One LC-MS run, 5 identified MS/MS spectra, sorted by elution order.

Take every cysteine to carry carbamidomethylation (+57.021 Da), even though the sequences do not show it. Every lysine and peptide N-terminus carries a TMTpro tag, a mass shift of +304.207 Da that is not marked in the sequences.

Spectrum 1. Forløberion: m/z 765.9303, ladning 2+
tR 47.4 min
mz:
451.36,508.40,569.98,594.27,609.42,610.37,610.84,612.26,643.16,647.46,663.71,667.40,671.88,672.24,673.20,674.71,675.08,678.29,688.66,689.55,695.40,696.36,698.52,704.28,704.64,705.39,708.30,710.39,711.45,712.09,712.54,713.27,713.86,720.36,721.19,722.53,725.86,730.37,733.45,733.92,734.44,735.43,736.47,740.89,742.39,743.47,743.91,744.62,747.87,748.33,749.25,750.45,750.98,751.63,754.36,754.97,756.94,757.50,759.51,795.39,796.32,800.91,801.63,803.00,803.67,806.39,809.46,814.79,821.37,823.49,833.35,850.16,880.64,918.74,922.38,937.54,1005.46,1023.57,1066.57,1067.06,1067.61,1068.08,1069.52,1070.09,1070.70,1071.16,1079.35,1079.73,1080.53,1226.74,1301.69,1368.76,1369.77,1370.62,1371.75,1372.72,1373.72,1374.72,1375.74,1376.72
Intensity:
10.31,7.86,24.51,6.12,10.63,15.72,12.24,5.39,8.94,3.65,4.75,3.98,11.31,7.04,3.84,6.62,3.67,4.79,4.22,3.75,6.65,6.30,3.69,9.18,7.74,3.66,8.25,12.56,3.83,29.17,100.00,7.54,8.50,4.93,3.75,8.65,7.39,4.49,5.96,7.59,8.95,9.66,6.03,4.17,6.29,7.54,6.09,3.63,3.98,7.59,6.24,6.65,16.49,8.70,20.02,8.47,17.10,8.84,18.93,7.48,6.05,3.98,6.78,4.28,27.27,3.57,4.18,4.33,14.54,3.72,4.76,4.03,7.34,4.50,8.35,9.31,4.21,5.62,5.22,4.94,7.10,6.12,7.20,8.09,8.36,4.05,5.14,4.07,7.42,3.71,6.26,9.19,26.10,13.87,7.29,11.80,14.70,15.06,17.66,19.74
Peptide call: CENLTTGK
Posterior probability: 90%
Not ruled out: nothing close
Mass error: +6.0 ppm
Peak identities:
* 451.36 = y1
* 508.40 = y2
* 594.27 = b2
* 609.42 = y3
* 708.30 = b3
* 710.39 = y4
* 711.45 = y4 isotope
* 756.94 = precursor-H2O(2+)
* 821.37 = b4
* 823.49 = y5
* 922.38 = b5
* 937.54 = y6
* 1005.46 = b6-H2O
* 1023.57 = b6
* 1066.57 = y7
* 1080.53 = b7

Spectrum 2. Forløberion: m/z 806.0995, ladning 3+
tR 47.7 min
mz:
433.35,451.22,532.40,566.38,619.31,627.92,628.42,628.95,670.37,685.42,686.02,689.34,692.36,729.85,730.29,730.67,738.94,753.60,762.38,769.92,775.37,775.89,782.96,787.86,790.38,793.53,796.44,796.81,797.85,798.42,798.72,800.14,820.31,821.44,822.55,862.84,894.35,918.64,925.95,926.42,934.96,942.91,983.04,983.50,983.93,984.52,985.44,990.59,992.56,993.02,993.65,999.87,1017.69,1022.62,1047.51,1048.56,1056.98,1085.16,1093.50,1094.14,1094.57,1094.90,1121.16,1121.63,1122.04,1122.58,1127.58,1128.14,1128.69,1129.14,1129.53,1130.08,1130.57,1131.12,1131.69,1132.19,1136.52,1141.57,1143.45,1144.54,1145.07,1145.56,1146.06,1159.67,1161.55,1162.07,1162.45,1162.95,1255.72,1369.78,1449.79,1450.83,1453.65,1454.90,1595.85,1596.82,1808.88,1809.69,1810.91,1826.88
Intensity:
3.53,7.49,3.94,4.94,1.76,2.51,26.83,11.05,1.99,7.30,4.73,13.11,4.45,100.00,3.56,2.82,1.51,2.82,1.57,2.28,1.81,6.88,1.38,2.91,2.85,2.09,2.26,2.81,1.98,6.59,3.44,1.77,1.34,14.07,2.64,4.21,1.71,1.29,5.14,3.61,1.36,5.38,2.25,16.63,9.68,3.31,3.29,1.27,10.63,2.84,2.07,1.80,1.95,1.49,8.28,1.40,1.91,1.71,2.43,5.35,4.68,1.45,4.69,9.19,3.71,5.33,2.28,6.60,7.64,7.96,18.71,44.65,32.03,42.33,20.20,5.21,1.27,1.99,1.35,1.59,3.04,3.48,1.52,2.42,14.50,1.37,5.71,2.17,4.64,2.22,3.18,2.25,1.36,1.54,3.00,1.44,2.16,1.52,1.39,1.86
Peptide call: QVCEPENPCKDK
Posterior probability: 99%
Not ruled out: nothing close
Mass error: +2.4 ppm
Peak identities:
* 451.22 = y1
* 532.40 = b2
* 566.38 = y2
* 628.42 = y5(2+)
* 685.42 = y6(2+)
* 692.36 = b3
* 798.42 = y8(2+)
* 821.44 = b4
* 822.55 = b4 isotope
* 925.95 = b10(2+)
* 942.91 = y10(2+)
* 983.50 = b11(2+) or y11-H2O(2+)
* 992.56 = y11(2+)
* 1047.51 = b6
* 1048.56 = b6 isotope
* 1161.55 = b7
* 1255.72 = y5
* 1369.78 = y6
* 1595.85 = y8
* 1596.82 = y8 isotope

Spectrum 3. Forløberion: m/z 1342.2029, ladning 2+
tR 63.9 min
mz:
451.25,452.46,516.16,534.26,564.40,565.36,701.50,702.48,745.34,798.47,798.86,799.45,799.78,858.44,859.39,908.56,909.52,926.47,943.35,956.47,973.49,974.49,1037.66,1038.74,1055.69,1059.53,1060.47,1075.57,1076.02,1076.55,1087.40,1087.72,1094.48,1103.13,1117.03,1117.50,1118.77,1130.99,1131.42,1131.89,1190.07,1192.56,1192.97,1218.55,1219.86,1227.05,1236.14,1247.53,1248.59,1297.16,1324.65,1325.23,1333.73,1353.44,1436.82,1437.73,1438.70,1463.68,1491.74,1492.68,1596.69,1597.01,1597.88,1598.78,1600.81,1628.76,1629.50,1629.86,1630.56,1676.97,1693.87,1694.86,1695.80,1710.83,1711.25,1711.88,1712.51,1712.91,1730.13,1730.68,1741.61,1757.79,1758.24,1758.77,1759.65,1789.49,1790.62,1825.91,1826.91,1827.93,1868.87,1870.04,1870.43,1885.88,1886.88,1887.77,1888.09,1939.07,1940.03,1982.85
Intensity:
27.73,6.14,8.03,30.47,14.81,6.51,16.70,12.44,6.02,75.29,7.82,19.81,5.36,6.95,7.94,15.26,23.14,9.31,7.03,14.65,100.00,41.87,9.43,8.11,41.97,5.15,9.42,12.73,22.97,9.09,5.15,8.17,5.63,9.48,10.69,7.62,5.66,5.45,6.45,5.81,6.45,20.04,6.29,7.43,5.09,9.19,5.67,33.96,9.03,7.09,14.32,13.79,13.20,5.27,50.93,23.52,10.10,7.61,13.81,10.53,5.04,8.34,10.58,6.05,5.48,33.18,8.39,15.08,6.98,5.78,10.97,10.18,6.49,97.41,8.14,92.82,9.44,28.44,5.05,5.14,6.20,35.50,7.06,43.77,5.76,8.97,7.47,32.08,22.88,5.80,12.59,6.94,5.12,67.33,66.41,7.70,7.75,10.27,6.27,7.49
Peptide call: TQPNLDNCPFHEQPHLK
Posterior probability: 99%
Not ruled out: nothing close
Mass error: +2.9 ppm
Peak identities:
* 451.25 = y1
* 516.16 = b2-H2O
* 534.26 = b2
* 564.40 = y2
* 565.36 = y2 isotope
* 701.50 = y3
* 745.34 = b4
* 798.47 = y4
* 798.86 = y10(2+)
* 858.44 = b5
* 908.56 = y5-H2O
* 909.52 = y5-NH3
* 926.47 = y5
* 956.47 = b6-NH3
* 973.49 = b6
* 974.49 = b6 isotope
* 1037.66 = y6-H2O
* 1055.69 = y6
* 1059.53 = a7
* 1060.47 = b15(2+)
* 1076.02 = y15(2+)
* 1087.72 = b7
* 1117.03 = b16(2+)
* 1192.56 = y7
* 1247.53 = b8
* 1248.59 = b8 isotope
* 1436.82 = y9
* 1437.73 = y9 isotope
* 1463.68 = a10
* 1491.74 = b10
* 1492.68 = b10 isotope
* 1596.69 = y10
* 1600.81 = a11
* 1628.76 = b11
* 1693.87 = y11-NH3
* 1694.86 = y11-NH3 isotope
* 1710.83 = y11
* 1757.79 = b12
* 1825.91 = y12
* 1826.91 = y12 isotope
* 1868.87 = b13-NH3
* 1870.04 = b13-NH3 isotope
* 1885.88 = b13
* 1886.88 = b13 isotope
* 1939.07 = y13
* 1940.03 = y13 isotope
* 1982.85 = b14

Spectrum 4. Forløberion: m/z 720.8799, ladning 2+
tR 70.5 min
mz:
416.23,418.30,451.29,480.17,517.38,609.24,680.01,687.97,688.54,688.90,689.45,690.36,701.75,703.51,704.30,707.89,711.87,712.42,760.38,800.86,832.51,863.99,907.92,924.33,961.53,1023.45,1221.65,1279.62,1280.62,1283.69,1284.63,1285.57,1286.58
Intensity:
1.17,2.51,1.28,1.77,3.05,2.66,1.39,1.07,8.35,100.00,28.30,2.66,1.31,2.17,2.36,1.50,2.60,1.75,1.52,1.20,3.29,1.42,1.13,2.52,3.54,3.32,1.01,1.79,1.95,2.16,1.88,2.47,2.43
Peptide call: LVWEEAM[Oxidation]SR
Posterior probability: 90%
Not ruled out: nothing close
Mass error: +3.4 ppm
Peak identities:
* 418.30 = b1
* 517.38 = b2
* 609.24 = y5
* 703.51 = b3
* 711.87 = precursor-H2O(2+)
* 832.51 = b4
* 924.33 = y7
* 961.53 = b5
* 1023.45 = y8

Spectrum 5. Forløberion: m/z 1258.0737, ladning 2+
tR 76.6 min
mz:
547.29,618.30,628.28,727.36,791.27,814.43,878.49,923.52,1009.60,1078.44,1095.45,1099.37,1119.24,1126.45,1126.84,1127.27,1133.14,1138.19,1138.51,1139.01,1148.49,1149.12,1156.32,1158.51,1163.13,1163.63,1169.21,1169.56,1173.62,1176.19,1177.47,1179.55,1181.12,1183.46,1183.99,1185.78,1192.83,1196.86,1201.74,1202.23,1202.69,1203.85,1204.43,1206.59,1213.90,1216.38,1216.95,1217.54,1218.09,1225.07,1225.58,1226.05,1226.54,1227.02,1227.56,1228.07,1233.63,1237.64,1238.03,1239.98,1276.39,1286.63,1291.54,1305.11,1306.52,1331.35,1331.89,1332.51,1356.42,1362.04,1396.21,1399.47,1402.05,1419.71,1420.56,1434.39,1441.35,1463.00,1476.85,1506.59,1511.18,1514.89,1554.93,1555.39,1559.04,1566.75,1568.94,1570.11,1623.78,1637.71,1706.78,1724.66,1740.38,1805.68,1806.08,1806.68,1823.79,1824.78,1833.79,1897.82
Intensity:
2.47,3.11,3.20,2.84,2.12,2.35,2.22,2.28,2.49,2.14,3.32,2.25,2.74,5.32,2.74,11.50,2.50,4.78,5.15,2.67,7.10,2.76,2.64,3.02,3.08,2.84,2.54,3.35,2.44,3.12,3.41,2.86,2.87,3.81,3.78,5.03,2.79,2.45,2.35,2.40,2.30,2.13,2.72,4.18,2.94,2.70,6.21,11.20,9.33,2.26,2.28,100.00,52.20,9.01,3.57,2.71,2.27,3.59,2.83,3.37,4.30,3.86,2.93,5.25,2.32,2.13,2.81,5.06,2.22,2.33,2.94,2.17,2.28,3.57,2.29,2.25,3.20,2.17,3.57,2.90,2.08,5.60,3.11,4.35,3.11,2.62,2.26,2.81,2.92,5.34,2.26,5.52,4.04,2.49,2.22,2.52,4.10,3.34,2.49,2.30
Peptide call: NQASCGSCYSFASVGM[Oxidation]LEAR
Posterior probability: 90%
Not ruled out: nothing close
Mass error: +2.6 ppm
Peak identities:
* 547.29 = b2
* 878.49 = y8
* 1078.44 = y10-H2O
* 1169.56 = b8
* 1183.46 = y11
* 1332.51 = b9
* 1419.71 = b10
* 1420.56 = b10 isotope
* 1506.59 = y13
* 1566.75 = b11
* 1637.71 = b12
* 1706.78 = b13-H2O
* 1724.66 = b13
* 1805.68 = b14-H2O
* 1823.79 = b14
* 1824.78 = b14 isotope
* 1897.82 = y17

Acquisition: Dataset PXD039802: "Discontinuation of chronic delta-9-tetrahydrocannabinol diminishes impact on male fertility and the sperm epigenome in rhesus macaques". Source species: Macaca mulatta. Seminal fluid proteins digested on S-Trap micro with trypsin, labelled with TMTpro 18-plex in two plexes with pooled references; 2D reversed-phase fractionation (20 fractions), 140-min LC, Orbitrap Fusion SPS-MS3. Recorded for this sample: run type: fraction series; material: seminal fluid; mixed conditions: pre-THC, moderate THC, heavy THC and post-discontinuation samples plus pooled reference. Enzyme: trypsin. MS instrument: Orbitrap Fusion. MS2 resolution: low (0.5 m/z tolerance).